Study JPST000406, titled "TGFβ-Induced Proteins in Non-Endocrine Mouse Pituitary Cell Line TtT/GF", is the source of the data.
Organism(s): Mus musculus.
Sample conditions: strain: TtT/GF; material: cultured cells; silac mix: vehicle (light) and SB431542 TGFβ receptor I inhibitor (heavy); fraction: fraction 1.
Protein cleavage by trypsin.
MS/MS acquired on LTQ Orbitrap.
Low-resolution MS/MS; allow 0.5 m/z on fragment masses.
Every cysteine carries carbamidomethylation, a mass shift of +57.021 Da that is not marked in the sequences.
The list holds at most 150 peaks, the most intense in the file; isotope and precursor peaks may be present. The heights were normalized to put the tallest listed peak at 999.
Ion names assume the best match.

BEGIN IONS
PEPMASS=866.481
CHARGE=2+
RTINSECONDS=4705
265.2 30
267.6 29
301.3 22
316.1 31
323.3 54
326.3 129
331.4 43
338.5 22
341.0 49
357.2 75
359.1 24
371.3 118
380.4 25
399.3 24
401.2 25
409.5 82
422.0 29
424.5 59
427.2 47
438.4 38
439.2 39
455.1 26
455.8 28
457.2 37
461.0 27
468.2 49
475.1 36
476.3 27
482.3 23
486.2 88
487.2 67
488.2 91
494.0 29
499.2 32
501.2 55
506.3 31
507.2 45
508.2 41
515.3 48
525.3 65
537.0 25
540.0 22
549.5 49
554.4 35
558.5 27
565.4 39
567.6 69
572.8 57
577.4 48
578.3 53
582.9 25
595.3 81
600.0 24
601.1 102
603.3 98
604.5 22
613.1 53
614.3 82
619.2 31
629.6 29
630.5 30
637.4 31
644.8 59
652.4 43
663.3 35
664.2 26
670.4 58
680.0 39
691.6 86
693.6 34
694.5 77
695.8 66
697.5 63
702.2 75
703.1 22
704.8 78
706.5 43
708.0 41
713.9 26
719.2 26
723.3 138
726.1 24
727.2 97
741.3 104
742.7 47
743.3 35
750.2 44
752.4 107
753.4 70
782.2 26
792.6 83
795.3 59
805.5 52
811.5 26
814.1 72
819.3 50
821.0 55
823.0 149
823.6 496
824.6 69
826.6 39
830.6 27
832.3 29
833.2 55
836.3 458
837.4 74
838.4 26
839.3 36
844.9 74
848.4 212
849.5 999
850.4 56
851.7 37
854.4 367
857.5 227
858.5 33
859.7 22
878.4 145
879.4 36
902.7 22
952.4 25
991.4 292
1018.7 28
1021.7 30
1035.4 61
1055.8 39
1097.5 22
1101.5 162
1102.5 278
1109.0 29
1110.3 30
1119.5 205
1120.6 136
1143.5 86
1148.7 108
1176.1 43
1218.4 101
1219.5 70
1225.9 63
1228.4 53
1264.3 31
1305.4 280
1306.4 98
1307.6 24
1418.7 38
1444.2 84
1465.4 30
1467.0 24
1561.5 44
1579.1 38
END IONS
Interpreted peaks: b4 = 427.2 | a5 = 486.2 | b6-H2O = 595.3 | b6 = 613.1 | b7-H2O = 723.3 | b7 = 741.3 | b8-H2O = 836.3 | b8 = 854.4 | precursor-H2O^2+ = 857.5 | y8 = 878.4 | y8 isotope = 879.4 | y9 = 991.4 | y10-H2O = 1101.5 | y10-NH3 = 1102.5 | y10 = 1119.5 | y10 isotope = 1120.6 | y11 = 1218.4 | y11 isotope = 1219.5 | y12 = 1305.4 | y12 isotope = 1306.4 | y13 = 1418.7
Interpretation: TPDLSVQLPSADLELK(+6)
Confidence: 99%
Not ruled out: none close
Chemical formula: C70[13C]6H128N18O27; Calculated monoisotopic mass: 1730.9398 Da; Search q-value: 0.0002; From protein: AHNAK nucleoprotein 2 (Ahnak2, A0A7N9VR94); Observed mass: 1730.947 Da; Order not fixed by the main ion series: T1-D3, P9-K16